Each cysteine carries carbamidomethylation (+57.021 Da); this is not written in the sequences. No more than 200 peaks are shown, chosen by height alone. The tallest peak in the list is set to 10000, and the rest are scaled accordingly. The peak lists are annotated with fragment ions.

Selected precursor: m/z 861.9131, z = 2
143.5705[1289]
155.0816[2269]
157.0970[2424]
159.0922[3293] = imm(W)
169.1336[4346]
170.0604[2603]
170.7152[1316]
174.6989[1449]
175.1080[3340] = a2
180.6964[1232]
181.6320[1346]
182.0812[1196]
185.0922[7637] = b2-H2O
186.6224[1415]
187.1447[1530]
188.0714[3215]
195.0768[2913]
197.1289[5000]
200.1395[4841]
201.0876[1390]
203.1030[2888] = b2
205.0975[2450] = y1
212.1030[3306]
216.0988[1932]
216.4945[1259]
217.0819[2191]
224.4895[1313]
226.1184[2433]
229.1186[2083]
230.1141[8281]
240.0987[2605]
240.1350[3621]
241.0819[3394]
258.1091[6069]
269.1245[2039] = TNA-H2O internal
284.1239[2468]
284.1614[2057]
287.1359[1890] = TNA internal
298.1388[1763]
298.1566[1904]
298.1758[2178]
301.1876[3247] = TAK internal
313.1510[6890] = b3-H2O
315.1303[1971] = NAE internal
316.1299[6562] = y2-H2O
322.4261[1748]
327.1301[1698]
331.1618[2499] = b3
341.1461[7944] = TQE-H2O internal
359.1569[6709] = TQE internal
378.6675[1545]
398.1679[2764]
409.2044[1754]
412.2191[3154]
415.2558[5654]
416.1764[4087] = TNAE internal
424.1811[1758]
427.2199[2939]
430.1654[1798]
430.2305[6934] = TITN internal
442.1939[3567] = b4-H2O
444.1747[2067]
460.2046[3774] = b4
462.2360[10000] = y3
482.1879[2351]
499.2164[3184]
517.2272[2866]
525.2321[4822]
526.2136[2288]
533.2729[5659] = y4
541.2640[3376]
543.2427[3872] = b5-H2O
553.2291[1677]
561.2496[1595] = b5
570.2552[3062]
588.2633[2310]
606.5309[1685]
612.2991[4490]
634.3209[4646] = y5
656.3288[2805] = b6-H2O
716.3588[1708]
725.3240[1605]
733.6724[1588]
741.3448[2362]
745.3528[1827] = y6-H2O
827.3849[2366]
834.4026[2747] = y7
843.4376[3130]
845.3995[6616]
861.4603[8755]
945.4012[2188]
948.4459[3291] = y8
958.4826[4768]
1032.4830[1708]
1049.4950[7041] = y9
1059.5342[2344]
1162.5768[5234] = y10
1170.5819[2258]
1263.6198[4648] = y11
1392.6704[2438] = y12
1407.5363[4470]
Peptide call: TTQETITNAETAKEW (near certain)
Modifications: none
Elemental formula: C73H115N19O29
Theoretical neutral mass: 1721.8108 Da
Precursor mass error: +0.5 ppm
Matched intensity: 41%
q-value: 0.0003
Order not shown by the fragments: A9-E10, K13-E14

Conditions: Sample organism: Caenorhabditis elegans. Sample details: strain: syp-4::ha(ie29); gfp::cosa-1(meIs8); genotype: HA-tagged SYP-4, GFP-tagged COSA-1; material: meiotic nuclei from germline; time: young adult (48 hours after L1); medium: peptone-enriched nematode growth medium with E. coli OP50; treatment: bait: anti-HA antibody (SYP-4::HA); extract: anti-HA immunoprecipitation, in-gel digestion. The protein sample was treated with chymotrypsin for digestion.